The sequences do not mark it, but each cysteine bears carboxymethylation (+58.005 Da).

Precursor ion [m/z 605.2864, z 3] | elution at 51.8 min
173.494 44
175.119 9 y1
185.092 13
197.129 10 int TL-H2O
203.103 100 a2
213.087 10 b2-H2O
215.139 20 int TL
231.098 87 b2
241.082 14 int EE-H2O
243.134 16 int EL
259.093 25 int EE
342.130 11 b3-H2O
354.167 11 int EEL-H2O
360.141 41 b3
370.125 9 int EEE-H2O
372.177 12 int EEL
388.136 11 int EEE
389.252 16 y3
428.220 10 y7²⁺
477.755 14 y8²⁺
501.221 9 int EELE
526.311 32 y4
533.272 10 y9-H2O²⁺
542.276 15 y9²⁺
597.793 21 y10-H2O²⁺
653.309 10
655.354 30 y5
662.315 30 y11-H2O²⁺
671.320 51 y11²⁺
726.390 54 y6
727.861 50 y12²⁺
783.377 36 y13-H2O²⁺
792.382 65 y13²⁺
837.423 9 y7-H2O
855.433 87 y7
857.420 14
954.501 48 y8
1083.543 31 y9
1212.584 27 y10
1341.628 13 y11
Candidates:
  TEELEEEVEAEHTLR (secure, 99%)
Mods: none | Calculated monoisotopic mass: 1812.8378 Da | Error: -0.2 ppm | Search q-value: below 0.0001 | Observed mass: 1812.837 Da | Order taken from the database: T1-E2, T13-L14

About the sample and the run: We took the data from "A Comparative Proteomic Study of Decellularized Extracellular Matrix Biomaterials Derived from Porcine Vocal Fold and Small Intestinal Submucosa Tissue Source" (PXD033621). Sampled organism(s): Sus scrofa. Recorded for this sample: material: vocal fold; treatment: native (not decellularized). Protease used: trypsin. The mass spectrometer used for acquisition was Orbitrap Fusion.